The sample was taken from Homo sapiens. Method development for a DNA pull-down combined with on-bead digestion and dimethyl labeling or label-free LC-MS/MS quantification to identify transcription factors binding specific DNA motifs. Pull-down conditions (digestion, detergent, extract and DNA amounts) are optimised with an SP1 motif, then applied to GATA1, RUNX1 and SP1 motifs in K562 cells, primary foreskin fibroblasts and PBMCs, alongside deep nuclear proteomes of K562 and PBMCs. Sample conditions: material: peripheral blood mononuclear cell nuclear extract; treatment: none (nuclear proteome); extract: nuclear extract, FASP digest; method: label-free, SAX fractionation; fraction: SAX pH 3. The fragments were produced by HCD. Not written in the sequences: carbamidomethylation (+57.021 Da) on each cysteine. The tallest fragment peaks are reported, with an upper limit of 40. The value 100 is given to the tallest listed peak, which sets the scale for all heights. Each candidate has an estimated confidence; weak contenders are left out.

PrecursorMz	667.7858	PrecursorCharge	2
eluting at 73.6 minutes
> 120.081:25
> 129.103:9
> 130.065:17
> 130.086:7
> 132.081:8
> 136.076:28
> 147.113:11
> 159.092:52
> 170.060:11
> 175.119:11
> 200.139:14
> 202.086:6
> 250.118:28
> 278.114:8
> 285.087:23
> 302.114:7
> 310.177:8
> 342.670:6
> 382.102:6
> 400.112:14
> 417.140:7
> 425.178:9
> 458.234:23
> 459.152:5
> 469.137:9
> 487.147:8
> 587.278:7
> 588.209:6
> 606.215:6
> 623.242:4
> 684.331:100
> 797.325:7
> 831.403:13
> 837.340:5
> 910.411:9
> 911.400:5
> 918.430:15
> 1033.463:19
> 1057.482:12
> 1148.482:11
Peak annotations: 175.119 y1 +R, 458.234 y4 +GPE, 587.278 y5 +E, 684.331 y6 +P, 342.670 y6²⁺, 831.403 y7 +F, 918.430 y8 +S, 1033.463 y9 +D, 1148.482 y10 +D, 302.114 b2 +WD, 417.140 b3 +D, 120.081 imm. F, 159.092 imm. W
Likeliest peptide: WDDSFPEGPER - very strong, 99%
Modified residues: none
Molecular formula: C59H79N15O21
Theoretical neutral mass: 1333.5575 Da
Precursor mass error: -0.3 ppm
Cleavages seen: 8 of 10
Protein's organism: Homo sapiens
Residues whose order the peaks leave open: G8-E10